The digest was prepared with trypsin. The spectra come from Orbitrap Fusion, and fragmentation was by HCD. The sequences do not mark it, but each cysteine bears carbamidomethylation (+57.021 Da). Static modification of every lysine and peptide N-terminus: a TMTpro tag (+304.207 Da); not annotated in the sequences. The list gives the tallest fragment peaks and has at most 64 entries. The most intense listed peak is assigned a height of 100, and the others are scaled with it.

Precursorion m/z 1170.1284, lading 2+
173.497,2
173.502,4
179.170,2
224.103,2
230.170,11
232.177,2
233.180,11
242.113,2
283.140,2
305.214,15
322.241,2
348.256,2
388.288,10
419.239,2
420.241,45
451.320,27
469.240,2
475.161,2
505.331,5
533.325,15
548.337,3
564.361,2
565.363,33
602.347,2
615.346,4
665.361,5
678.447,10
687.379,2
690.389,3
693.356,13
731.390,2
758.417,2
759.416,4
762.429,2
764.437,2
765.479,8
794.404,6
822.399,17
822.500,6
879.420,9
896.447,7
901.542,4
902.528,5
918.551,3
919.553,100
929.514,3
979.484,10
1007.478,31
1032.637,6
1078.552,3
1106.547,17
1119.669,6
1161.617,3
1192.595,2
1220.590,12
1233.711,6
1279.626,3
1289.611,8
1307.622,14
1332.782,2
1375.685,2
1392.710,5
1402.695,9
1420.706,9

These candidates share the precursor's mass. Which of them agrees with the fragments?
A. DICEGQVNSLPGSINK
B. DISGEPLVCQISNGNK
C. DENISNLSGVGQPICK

Answer: A
b and y ions that find a matching peak: 20 for A, 4 for B and 2 for C.

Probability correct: 0.99
Fragment ions:
mz,ion
224.10,PGS-H2O internal
242.11,PGS internal
305.21,cleaved tag
420.24,b1
451.32,y1
469.24,PGSIN internal
475.16,CEGQ internal
505.33,a2
533.33,b2
548.34,y2-NH3
565.36,y2
665.36,a3
678.45,y3
693.36,b3
765.48,y4
794.40,a4
822.40,b4
822.50,y5
879.42,b5
901.54,y6-H2O
902.53,y6-NH3
919.55,y6
979.48,a6
1007.48,b6
1032.64,y7
1078.55,a7
1106.55,b7
1119.67,y8
1161.62,prec-NH3++
1192.60,a8
1220.59,b8
1233.71,y9
1279.63,a9
1289.61,b9-H2O
1307.62,b9
1332.78,y10
1392.71,a10
1402.70,b10-H2O
1420.71,b10